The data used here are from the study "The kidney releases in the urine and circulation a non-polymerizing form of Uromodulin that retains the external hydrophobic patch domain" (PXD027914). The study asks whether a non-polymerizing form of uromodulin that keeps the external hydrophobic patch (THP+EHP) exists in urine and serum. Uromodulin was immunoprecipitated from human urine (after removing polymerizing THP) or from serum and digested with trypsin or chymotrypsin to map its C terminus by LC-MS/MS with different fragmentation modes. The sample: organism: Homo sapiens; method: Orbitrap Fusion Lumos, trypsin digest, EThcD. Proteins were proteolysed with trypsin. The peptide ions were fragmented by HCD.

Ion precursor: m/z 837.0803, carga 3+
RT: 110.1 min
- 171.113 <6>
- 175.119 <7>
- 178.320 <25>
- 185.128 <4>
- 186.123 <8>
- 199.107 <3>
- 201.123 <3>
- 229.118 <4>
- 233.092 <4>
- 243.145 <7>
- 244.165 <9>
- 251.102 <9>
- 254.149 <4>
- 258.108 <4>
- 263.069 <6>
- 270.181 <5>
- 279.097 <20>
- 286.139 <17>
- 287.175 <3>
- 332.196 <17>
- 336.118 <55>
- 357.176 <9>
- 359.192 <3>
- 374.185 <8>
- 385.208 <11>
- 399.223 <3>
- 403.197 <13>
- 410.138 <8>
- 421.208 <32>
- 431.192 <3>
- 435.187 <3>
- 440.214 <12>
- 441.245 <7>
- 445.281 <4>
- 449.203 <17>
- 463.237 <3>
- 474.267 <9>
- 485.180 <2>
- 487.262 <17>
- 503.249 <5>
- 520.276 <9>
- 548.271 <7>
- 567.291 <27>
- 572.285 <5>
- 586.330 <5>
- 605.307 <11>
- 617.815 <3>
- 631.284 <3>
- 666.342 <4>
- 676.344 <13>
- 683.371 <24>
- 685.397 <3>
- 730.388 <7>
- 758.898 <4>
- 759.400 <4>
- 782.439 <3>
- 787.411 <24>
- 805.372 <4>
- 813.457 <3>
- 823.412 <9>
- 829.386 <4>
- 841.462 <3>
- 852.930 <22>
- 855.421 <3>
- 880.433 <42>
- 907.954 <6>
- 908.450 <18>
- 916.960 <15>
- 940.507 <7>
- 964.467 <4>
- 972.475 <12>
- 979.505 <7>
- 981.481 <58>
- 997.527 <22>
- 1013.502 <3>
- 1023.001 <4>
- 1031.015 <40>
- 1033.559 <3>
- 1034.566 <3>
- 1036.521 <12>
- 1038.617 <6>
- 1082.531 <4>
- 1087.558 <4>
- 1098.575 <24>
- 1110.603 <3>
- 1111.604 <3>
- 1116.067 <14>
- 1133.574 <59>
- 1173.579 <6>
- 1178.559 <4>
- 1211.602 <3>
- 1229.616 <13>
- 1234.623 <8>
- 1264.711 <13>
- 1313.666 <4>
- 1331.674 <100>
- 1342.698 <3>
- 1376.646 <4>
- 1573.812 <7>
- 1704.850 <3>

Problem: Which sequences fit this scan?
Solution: YDGLVEQMGGKPTPGVGFAMGIER
Confidence: 99%

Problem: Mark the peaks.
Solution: [(171.113, "int. GL"), (175.119, "y1+"), (186.123, "int. GK"), (199.107, "int. PT"), (201.123, "int. VE-CO"), (229.118, "int. VE"), (243.145, "int. GGK"), (251.102, "a2+"), (254.149, "int. PGV"), (258.108, "int. EQ"), (270.181, "int. GLV"), (279.097, "b2+"), (286.139, "int. DGL"), (336.118, "b3+"), (357.176, "int. VEQ"), (374.185, "int. MGGK"), (385.208, "int. DGLV"), (399.223, "int. GLVE"), (421.208, "a4+"), (431.192, "b4-H2O+"), (449.203, "b4+"), (474.267, "y4+"), (520.276, "a5+"), (548.271, "b5+"), (567.291, "y11++"), (605.307, "y5+"), (617.815, "y12++"), (666.342, "y13++"), (676.344, "y6+"), (730.388, "y14++"), (758.898, "y15++"), (759.400, "y15++ isotope"), (787.411, "y16++"), (805.372, "b7+"), (823.412, "y7+"), (852.930, "y17++"), (880.433, "y8+"), (907.954, "y18-H2O++"), (916.960, "y18++"), (972.475, "y19-H2O++"), (979.505, "y9+"), (981.481, "y19++"), (1031.015, "y20++"), (1036.521, "y10+"), (1087.558, "y21++"), (1116.067, "y22++"), (1133.574, "y11+"), (1173.579, "y23++"), (1178.559, "b11+"), (1234.623, "y12+"), (1313.666, "y13-H2O+"), (1331.674, "y13+"), (1376.646, "b13+"), (1573.812, "y16+"), (1704.850, "y17+")]